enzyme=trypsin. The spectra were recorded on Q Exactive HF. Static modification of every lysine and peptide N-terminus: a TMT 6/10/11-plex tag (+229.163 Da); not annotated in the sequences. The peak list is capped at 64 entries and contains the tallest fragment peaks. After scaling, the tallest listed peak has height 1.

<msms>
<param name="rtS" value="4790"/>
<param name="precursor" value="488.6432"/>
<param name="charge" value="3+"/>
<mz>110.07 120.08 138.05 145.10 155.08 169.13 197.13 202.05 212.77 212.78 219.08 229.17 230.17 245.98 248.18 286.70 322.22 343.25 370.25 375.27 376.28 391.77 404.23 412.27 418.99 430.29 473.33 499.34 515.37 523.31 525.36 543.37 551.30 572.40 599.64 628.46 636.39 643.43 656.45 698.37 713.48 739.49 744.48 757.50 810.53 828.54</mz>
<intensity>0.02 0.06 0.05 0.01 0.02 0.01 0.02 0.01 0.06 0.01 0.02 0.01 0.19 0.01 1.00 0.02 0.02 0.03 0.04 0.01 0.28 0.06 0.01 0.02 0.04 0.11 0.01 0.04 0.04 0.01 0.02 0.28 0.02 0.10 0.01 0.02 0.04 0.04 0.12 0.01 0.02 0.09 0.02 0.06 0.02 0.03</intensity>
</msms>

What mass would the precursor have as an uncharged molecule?
1462.908 Da, i.e. (m/z − 1.00728) × 3.

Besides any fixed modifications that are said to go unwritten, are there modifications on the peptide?
Yes, report oxidation on M7.

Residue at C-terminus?
Lysine [K].

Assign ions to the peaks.
376.28: y1 +K, 636.39: y3 +M[+15.9949]L, 343.25: b1 +L, 430.29: b2 +S, 543.37: b3 +L, 656.45: b4 +L, 757.50: b5 +T, 828.54: b6 +A, 572.40: y3-CH4SO, 643.43: y4-CH4SO, 744.48: y5-CH4SO, 412.27: b2-H2O, 525.36: b3-H2O, 739.49: b5-H2O, 810.53: b6-H2O, 515.37: a3, 628.46: a4, 230.17: tag ion

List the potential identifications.
LSLLTAM[+15.9949]LK 99%

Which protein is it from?
Muscular LMNA interacting protein (MLIP, F7DV91), residues 403 to 411.